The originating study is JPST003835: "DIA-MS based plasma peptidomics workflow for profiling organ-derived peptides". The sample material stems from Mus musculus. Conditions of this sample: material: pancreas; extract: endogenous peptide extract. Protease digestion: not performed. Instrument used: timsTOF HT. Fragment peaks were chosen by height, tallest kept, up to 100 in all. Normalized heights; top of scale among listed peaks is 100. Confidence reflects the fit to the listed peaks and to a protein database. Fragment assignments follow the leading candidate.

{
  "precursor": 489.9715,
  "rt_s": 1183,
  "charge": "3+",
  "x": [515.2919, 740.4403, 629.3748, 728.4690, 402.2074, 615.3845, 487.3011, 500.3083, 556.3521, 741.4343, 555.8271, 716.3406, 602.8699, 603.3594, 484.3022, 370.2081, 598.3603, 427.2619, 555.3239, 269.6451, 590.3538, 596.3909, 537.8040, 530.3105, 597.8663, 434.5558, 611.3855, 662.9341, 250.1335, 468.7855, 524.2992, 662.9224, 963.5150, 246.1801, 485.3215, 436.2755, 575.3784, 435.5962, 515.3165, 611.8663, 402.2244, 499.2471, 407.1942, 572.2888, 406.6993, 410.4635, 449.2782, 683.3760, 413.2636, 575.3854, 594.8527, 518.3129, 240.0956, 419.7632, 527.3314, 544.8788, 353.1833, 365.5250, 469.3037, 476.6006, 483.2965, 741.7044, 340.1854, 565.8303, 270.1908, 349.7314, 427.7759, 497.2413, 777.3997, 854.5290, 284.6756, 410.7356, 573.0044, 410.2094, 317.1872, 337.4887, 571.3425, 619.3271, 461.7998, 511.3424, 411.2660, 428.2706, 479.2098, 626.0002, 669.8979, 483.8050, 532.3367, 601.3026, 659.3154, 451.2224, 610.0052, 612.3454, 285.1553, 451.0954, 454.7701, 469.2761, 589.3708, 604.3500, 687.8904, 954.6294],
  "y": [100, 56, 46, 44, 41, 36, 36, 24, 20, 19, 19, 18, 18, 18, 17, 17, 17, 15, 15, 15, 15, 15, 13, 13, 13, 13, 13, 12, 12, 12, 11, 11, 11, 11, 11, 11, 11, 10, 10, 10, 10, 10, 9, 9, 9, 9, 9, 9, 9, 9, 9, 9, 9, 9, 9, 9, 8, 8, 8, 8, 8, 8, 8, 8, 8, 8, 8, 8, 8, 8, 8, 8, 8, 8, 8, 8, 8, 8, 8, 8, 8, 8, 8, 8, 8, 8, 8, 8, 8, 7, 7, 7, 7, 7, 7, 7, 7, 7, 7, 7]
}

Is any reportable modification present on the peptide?
No.

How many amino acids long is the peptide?
Residues: 13.

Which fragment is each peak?
y2 (246.1801), y5 (615.3845), y6 (728.4690), b4 (402.2074), b5 (515.2919), b6 (612.3454), b7 (740.4403), b8(2+) (427.2619), b10(2+) (555.3239), b11(2+) (611.8663), y5-NH3 (598.3603), b11-H2O(2+) (602.8699), b11-NH3(2+) (603.3594), a5 (487.3011), precursor-NH3(3+) (484.3022), int(IQQ) (370.2081), int(QQLV) (469.2761), b10(2+) iso1 (555.8271)

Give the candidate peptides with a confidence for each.
GSTRIPKIQQLVK
Reliability: secure, 99%
Lower-ranked matches: none in contention

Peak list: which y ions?
y2, y5 and y6.

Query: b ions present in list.
b4, b5, b6, b7, b8, b10 and b11.

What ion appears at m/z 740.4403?
That's b7 at m/z 740.4403, in other words the first 7 residues (GSTRIPK), charge 1+.

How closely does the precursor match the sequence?
Error in ppm: -0.4 (calculated m/z 489.9717).